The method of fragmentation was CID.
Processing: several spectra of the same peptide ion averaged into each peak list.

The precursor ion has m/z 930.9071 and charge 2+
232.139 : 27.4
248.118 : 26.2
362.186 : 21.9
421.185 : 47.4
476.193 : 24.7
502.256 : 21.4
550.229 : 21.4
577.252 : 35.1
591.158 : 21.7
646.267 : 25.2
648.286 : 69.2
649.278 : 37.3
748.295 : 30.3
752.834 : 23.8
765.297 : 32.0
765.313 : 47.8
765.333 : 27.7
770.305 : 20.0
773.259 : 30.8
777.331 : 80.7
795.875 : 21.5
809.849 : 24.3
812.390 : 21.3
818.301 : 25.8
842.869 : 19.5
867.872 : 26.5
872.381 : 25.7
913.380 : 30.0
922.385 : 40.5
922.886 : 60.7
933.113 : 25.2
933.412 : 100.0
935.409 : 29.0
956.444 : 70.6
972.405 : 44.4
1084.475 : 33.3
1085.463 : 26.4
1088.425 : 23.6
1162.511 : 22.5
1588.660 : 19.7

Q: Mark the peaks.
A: 232.139 y2 +GR, 476.193 y4 +DE, 577.252 y5 +T, 648.286 y6 +A, 777.331 y7 +E, 933.412 y9 +GV, 421.185 b3 +C[Carbamidomethyl]LF, 550.229 b4 +E, 765.333 b6 +NT, 1084.475 b9 +YGV, 646.267 b5-H2O, 748.295 b6-NH3, 922.385 prec-NH3++, 922.886 prec-NH3++ isotope, 1085.463 b9 isotope

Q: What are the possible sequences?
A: C[Carbamidomethyl]LFENTYGVEATDEGR
Certainty: secure, 99%

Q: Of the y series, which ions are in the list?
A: y2, y4, y5, y6, y7 and y9.

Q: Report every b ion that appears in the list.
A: b3, b4, b6 and b9.